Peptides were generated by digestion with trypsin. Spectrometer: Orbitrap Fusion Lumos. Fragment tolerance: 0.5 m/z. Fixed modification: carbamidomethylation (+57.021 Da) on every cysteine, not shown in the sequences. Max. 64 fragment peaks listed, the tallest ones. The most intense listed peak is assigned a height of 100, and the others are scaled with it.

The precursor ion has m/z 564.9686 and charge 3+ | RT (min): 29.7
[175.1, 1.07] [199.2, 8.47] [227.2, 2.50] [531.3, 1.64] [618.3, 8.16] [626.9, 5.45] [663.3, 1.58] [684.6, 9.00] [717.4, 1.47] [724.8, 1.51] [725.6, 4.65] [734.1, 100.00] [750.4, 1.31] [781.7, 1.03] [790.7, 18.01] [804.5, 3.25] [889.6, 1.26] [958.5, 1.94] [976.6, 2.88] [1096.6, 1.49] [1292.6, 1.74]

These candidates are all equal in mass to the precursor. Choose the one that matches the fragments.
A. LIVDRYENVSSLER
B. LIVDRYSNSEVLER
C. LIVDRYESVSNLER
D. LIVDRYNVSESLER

C = LIVDRYESVSNLER. Matched b and y ions by option: 9 for A, 7 for B, 13 for C and 7 for D.

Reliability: secure
Identified fragments: 175.1 y1, 199.2 a2, 227.2 b2, 531.3 y4, 618.3 y5, 626.9 y10^2, 684.6 y11^2, 717.4 y6, 734.1 y12^2, 790.7 y13^2, 804.5 y7, 889.6 b7, 976.6 b8, 1096.6 y9